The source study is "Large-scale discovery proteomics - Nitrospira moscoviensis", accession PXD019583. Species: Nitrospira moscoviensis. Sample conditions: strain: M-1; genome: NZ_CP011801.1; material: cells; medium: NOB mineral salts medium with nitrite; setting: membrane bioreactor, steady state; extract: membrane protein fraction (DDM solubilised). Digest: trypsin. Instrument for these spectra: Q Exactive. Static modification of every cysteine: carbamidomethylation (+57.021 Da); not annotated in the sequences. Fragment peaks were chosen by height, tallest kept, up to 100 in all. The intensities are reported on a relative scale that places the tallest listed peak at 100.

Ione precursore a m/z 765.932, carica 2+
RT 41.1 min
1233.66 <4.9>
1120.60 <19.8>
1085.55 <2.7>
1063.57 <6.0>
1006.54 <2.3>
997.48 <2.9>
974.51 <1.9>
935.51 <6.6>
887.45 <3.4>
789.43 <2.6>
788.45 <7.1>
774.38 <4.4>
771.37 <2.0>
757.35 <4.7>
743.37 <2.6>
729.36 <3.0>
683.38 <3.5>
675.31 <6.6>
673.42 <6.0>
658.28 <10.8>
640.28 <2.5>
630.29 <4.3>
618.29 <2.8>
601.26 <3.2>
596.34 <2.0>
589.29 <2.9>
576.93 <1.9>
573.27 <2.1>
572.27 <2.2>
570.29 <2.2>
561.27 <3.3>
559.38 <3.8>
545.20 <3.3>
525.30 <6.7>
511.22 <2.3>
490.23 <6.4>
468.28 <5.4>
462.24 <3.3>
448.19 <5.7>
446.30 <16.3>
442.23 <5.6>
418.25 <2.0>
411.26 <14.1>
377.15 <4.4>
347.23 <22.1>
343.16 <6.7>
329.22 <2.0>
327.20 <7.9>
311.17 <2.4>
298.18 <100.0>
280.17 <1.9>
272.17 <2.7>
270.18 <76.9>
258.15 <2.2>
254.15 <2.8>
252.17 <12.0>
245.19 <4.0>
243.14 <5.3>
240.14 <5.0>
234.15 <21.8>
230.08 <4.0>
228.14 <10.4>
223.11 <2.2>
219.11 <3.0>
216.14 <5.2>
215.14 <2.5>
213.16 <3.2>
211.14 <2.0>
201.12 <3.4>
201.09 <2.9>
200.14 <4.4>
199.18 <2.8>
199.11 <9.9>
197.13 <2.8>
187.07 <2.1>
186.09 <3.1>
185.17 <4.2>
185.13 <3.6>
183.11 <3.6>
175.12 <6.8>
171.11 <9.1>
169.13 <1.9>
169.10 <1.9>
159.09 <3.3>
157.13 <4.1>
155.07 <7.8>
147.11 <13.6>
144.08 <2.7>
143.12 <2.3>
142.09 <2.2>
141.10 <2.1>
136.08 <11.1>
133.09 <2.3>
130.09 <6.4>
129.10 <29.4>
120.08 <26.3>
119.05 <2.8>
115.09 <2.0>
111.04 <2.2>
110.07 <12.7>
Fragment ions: 147.11 = y1 +K, 234.15 = y2 +S, 347.23 = y3 +L, 446.30 = y4 +V, 559.38 = y5 +L, 673.42 = y6 +N, 788.45 = y7 +D, 935.51 = y8 +F, 1063.57 = y10 +GA, 1120.60 = y11 +G, 142.09 = b1 +[Formyl]-L, 199.11 = b2 +G, 298.18 = b3 +V, 411.26 = b4 +I, 468.28 = b5 +G, 525.30 = b6 +G, 596.34 = b7 +A, 1085.55 = b11, 129.10 = y1-H2O, 130.09 = y1-NH3, 216.14 = y2-H2O, 329.22 = y3-H2O, 280.17 = b3-H2O, 171.11 = a2, 270.18 = a3, 183.11 = LS-H2O internal, 185.17 = VI-CO internal, 186.09 = GGA internal, 200.14 = NL-CO internal, 201.12 = LS internal, 213.16 = VI internal, 219.11 = AF internal, 228.14 = NL internal, 230.08 = DN internal, 327.20 = NLV internal, 343.16 = DNL internal, 377.15 = FDN internal, 442.23 = DNLV internal, 448.19 = AFDN internal, 490.23 = FDNL internal, 120.08 = immonium F
Potential peptides:
1. [Formyl]-LGVIGGAFDNLVLSK - 0.90
Modifications: formylation on the N-terminus; Matched intensity: 70%; Bonds covered: 14 of 14; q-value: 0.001; Protein: ATP citrate lyase, alpha subunit (aclA, A0A0K2G940); Residues: 149-163; Order taken from the database: none